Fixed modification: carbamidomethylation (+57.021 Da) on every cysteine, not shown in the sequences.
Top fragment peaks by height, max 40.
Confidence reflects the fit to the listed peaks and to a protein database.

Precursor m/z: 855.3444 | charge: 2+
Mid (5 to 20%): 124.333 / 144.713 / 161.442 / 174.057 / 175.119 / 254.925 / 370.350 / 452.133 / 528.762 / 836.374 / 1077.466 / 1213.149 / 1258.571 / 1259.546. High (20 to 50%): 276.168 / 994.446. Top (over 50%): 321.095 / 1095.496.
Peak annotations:
175.119 y1 +R
276.168 y2 +T
836.374 y7
994.446 y9 +GT
1095.496 y10 +T
1258.571 y11 +Y
174.057 b1 +[Acetyl]-M
321.095 b2 +M[Oxidation]
452.133 b3 +M
1077.466 y10-H2O
First choice: [Acetyl]-MM[Oxidation]MYTGTSTEQDTR (confidence 0.70); alternatively [Acetyl]-M[Oxidation]MMYTGTSTEQDTR (confidence 0.25)
Positional isomers that this scan does not fully resolve.

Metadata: Species listed for the study: Spodoptera frugiperda and Trichoplusia ni. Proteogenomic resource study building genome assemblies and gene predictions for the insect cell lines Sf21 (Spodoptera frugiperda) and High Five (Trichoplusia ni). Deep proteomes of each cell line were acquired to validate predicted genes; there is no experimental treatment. Sample details: strain: High Five; material: cells; extract: tryptic peptides, high pH reversed-phase prefractionated; method: MaxQuant Andromeda peak list, HCD FTMS. The digestion used trypsin. These are deconvoluted peaks, so an ion of higher charge, the precursor included, can appear at its 1+ m/z.